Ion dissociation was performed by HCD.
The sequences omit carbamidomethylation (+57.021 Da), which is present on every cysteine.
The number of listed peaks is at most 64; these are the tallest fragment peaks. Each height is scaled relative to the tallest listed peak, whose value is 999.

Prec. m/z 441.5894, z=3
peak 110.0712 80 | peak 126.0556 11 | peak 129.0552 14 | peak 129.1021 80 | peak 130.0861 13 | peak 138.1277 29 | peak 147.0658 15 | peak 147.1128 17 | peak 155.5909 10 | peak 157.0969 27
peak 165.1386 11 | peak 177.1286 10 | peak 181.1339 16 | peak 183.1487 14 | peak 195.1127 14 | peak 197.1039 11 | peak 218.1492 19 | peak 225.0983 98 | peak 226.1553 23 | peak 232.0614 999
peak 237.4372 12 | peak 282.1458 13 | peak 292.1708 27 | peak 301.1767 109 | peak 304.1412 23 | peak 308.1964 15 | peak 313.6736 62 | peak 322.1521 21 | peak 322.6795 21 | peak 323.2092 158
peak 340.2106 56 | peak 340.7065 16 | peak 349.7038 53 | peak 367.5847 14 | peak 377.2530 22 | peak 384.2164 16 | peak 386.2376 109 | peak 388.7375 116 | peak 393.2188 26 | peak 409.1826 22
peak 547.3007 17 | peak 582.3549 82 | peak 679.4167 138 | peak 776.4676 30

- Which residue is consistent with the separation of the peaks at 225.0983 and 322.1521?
  The gap equals 97.0538 and corresponds to proline (P), which has a residue mass of 97.0528.

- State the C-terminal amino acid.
  Lysine [K].

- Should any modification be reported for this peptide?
  Modifications to report: none.

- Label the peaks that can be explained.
  147.1128: y1; 218.1492: y2; 386.2376: y4; 582.3549: y6; 679.4167: y7; 340.2106: y7^2+; 776.4676: y8; 388.7375: y8^2+; 225.0983: b2; 322.1521: b3; 547.3007: b5; 322.6795: b6^2+; 129.1021: y1-H2O; 130.0861: y1-NH3; 304.1412: b3-H2O; 313.6736: b6-H2O^2+; 197.1039: a2; 282.1458: internal-SPP; 323.2092: internal-PPK; 110.0712: Imm-H

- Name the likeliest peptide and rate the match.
  HSPPKPPPVPAAK
Certainty: near certain
Other candidates: none found

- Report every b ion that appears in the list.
  b2, b3, b5 and b6.

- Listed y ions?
  y1, y2, y4, y6, y7 and y8.

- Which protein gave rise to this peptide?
  Zinc finger and BTB domain-containing protein 42 (ZBTB42, B2RXF5), residues 243 to 255.